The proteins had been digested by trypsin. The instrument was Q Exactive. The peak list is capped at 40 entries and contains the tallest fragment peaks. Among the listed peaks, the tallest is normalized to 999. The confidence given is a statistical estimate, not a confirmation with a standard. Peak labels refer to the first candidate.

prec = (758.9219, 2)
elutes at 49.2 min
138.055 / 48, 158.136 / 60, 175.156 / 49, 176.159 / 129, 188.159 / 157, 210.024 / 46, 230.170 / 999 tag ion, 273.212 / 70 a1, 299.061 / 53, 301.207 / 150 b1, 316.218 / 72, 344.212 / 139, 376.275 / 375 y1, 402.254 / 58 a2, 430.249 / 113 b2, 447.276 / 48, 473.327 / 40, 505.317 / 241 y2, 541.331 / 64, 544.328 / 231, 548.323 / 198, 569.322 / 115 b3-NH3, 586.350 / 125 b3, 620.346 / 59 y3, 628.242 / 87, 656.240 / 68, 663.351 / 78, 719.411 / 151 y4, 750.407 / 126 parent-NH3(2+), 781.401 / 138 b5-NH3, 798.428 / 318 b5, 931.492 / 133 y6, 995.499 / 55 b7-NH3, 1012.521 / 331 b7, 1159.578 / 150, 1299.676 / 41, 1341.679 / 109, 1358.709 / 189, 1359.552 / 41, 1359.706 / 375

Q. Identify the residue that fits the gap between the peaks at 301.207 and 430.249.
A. Delta = 129.042; match: glutamate (E) (residue mass 129.043).

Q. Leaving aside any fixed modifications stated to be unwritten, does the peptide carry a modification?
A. Yes, the peptide bears a TMT 6/10/11-plex tag on the N-terminus and a TMT 6/10/11-plex tag on K9.

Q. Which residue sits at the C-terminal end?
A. Lysine, symbol K.

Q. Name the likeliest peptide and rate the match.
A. [TMT6plex]-AERPDVDEK[TMT6plex]
Confidence: confident

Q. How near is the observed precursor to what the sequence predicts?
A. The computed m/z is 758.9222; the error is therefore -0.4 ppm.

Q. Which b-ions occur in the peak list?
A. b1, b2, b3, b5 and b7.

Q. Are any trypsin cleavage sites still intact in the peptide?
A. No missed sites.

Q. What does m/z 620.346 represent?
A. The ion observed at m/z 620.346 is y3. It represents the last 3 residues (DEK), charge 1+.